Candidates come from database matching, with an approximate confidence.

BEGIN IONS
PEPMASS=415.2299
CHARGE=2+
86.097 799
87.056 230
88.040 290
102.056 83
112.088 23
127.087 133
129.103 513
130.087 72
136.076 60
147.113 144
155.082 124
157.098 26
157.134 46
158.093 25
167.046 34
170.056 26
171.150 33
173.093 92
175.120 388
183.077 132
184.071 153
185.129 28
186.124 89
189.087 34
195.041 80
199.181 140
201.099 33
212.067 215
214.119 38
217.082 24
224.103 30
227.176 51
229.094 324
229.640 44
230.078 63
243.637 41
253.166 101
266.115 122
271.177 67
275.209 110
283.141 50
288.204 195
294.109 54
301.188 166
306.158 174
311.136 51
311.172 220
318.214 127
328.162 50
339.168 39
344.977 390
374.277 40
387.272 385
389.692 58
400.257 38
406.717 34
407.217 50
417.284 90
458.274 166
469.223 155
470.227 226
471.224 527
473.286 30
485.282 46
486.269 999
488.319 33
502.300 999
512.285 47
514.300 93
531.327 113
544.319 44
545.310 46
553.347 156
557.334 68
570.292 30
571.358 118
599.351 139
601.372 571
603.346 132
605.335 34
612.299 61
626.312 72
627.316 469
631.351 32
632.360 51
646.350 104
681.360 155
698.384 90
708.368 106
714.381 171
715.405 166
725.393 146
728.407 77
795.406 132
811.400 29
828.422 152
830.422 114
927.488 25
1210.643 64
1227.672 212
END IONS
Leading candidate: NNVDVIR 99%
Molecular formula: C34H60N12O12; Error: -0.1 ppm; Explained intensity: 35%; Observed mass: 828.445 Da; Residues the ladder does not order: none
Assigned peaks:
86.097  imm L/I
87.056  a1
88.040  imm D
112.088  imm R-NH3
158.093  y1-NH3
175.120  y1
201.099  a2
212.067  b2-NH3
229.094  b2
271.177  y2-NH3
288.204  y2
301.188  y5 2+
311.136  b3-NH3
328.162  b3
387.272  y3
406.717  precursor-NH3 2+
502.300  y4
601.372  y5
698.384  y6-NH3
715.405  y6

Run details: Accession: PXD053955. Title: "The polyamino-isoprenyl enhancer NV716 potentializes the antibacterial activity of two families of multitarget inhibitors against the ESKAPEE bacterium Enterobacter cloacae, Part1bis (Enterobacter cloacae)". Organism: Enterobacter cloacae. Experimental condition: strain: ATCC 23355; material: cell lysate; extract: streptavidin enrichment of click-labelled proteins. Digest: trypsin. Tandem mass spectra were obtained on Q Exactive Plus. The peak lists were processed by MaxQuant, which moves fragments of known charge to their 1+ m/z.